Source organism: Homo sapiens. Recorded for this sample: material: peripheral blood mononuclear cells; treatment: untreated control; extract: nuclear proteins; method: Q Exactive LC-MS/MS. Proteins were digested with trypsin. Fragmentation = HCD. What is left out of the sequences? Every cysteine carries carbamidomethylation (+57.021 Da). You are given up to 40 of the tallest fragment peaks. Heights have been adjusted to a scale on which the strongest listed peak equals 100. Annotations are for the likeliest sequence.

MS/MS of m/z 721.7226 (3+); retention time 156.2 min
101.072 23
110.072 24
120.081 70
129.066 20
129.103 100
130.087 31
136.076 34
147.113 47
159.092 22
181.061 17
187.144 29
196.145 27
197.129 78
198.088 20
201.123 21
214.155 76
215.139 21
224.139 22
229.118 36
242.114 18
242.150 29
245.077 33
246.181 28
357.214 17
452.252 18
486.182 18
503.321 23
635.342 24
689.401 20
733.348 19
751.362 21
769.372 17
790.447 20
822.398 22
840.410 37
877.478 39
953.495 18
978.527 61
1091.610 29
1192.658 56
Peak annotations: y1 +K (147.113), y2 +V (246.181), y4 +KE (503.321), y5 +W (689.401), y6 +T (790.447), y7 +S (877.478), y8 +T (978.527), y9 +L (1091.610), y10 +T (1192.658), b2 +QL (242.150), y1-H2O (129.103), y1-NH3 (130.087), y3-H2O (357.214), b2-H2O (224.139), b4-H2O (452.252), b7-H2O (769.372), b8-H2O (840.410), b9-H2O (953.495), a1 (101.072), a2 (214.155), int(IT-CO) (187.144), int(IT-H2O) (197.129), int(LD-CO) (201.123), int(IT) (215.139), int(LD) (229.118), int(DE) (245.077), immonium W (159.092)
Plausible peptides: {"QLLDETSAITLTSTWKEVK": "99%"}
Modifications: none | Molecular formula: C96H159N23O33 | Precursor error: -0.5 ppm | Matched intensity: 74% | Bond coverage: 10 of 18 | Source protein: Transcription elongation regulator 1 (TCERG1, O14776) | Organism: Homo sapiens